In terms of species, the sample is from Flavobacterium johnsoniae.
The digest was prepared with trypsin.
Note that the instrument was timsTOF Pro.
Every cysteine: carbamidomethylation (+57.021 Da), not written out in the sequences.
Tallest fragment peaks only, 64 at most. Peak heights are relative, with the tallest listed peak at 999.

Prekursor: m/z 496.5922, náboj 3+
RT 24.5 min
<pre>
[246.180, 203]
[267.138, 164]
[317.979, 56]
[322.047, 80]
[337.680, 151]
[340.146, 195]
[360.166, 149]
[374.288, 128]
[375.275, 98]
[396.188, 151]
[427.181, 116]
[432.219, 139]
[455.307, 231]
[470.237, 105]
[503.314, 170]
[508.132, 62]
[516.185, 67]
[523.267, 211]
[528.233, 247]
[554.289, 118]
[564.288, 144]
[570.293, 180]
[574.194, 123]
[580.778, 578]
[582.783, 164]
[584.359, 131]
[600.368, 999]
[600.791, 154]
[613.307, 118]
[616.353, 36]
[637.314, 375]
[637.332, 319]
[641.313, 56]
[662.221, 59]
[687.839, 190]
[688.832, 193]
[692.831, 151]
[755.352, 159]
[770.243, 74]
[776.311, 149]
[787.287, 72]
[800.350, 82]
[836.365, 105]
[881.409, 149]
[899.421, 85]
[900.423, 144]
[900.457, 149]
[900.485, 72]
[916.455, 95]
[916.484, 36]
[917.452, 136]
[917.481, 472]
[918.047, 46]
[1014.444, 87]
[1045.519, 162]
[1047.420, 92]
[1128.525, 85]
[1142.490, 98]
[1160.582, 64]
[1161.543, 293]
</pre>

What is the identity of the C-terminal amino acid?
K, lysine.

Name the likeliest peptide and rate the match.
ITIDESNDPEKVK, 99%

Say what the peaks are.
246.180 -> y2, 503.314 -> y4, 600.368 -> y5, 916.484 -> y8, 1045.519 -> y9, 523.267 -> y9(2+), 580.778 -> y10(2+), 637.314 -> y11(2+), 687.839 -> y12(2+), 554.289 -> b5-H2O, 641.313 -> b6-H2O, 755.352 -> b7-H2O